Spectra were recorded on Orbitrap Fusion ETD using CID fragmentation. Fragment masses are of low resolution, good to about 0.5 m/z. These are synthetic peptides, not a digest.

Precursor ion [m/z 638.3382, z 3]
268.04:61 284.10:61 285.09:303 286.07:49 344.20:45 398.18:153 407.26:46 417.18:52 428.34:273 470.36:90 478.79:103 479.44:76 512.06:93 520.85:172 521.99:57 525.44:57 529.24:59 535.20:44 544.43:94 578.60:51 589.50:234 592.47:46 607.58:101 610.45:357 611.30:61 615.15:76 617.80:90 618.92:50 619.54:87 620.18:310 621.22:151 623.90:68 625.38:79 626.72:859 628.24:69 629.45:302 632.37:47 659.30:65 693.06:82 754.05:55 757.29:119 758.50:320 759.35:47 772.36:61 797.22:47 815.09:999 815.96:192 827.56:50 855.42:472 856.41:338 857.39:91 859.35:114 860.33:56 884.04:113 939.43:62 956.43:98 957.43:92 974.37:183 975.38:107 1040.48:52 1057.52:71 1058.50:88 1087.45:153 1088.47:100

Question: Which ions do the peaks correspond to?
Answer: 407.26 [y3], 659.30 [y5], 855.42 [y7], 428.34 [y7++], 956.43 [y8], 478.79 [y8++], 1057.52 [y9], 693.06 [y12++], 815.09 [y14++], 285.09 [b2], 398.18 [b3], 628.24 [b5], 757.29 [b6], 479.44 [b8++], 1058.50 [b9], 754.05 [b13++], 827.56 [b14++], 884.04 [b15++], 470.36 [b8-H2O++ or y8-NH3++], 520.85 [b9-H2O++ or y9-NH3++], 589.50 [y15+++ or b15+++], 758.50 [y13++ or y6]

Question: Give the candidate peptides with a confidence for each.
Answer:
1. FHLMVEVTTPVHDFLK (near certain)

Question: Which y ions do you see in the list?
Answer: y3, y5, y7, y8, y9, y12 and y14.